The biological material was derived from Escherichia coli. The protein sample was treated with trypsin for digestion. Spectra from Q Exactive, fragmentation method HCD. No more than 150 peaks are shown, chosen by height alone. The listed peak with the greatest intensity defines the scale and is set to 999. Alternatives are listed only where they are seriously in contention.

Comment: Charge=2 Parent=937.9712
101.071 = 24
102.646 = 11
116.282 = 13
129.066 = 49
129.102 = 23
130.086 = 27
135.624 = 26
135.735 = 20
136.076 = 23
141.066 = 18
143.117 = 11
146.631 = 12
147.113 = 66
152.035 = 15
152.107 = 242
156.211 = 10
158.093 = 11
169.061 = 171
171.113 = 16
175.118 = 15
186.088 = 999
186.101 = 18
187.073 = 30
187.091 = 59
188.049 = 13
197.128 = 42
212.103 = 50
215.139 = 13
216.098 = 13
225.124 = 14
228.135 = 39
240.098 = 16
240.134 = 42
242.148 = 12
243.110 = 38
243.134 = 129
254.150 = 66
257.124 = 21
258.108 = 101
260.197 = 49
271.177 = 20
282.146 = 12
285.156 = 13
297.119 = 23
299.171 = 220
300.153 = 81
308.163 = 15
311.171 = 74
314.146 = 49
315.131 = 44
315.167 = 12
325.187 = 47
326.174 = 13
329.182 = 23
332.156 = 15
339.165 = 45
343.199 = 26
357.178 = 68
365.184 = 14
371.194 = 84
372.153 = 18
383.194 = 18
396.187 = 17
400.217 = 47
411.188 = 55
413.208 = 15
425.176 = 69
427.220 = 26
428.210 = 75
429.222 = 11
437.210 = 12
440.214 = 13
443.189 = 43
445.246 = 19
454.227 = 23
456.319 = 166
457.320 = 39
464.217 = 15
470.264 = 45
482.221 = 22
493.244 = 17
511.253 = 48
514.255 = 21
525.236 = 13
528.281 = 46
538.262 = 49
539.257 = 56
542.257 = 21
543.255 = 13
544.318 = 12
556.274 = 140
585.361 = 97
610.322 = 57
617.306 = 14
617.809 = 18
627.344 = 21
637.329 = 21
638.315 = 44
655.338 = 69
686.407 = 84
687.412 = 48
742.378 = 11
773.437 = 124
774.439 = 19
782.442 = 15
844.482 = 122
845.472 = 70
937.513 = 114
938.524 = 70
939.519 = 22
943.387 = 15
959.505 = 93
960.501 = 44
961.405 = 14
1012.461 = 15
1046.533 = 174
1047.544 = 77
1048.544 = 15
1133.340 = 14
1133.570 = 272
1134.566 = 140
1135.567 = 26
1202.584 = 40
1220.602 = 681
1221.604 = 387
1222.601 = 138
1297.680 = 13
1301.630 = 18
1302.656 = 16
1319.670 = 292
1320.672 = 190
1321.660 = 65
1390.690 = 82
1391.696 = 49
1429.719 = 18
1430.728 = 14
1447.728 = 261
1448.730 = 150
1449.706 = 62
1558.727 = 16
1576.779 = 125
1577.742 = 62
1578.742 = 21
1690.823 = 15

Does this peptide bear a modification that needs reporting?
Yes, specifically crotonylation on K16.

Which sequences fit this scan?
  GQIEGAVSSSDASTEK(cr)LK: 99%

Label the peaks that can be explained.
147.113 y1 +K, 260.197 y2 +L, 456.319 y3 +K(cr), 585.361 y4 +E, 686.407 y5 +T, 773.437 y6 +S, 844.482 y7 +A, 959.505 y8 +D, 1046.533 y9 +S, 1133.570 y10 +S, 1220.602 y11 +S, 1319.670 y12 +V, 1447.728 y14 +GA, 1576.779 y15 +E, 186.088 b2 +GQ, 299.171 b3 +I, 428.210 b4 +E, 556.274 b6 +GA, 655.338 b7 +V, 742.378 b8 +S, 129.102 y1-H2O, 130.086 y1-NH3, 1202.584 y11-H2O, 1429.719 y14-H2O, 169.061 b2-NH3, 282.146 b3-NH3, 411.188 b4-NH3, 538.262 b6-H2O, 637.329 b7-H2O, 638.315 b7-NH3, 158.093 a2, 271.177 a3, 400.217 a4, 528.281 a6, 627.344 a7, 129.066 int. GA, 143.117 int. AV-CO, 171.113 int. AV, 187.073 int. EG, 215.139 int. IE-CO, 225.124 int. IE-H2O, 228.135 int. GAV, 240.098 int. EGA-H2O, 242.148 int. QI, 243.134 int. IE, 258.108 int. EGA, 308.163 int. EK(cr)-H2O, 315.167 int. GAVS, 326.174 int. EK(cr), 357.178 int. EGAV, 371.194 int. QIE, 427.220 int. TEK(cr), 514.255 int. STEK(cr), 101.071 imm(Q), 187.091 b2 isotope, 457.320 y3 isotope, 687.412 y5 isotope, 774.439 y6 isotope, 960.501 y8 isotope, 1047.544 y9 isotope, 1048.544 y9 2nd isotope, 1134.566 y10 isotope, 1135.567 y10 2nd isotope, 1221.604 y11 isotope, 1222.601 y11 2nd isotope, 1320.672 y12 isotope, 1430.728 y14-H2O isotope, 1448.730 y14 isotope

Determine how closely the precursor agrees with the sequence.
The deviation from the calculated m/z of 937.9707 is +0.5 ppm.

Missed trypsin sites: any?
It has none.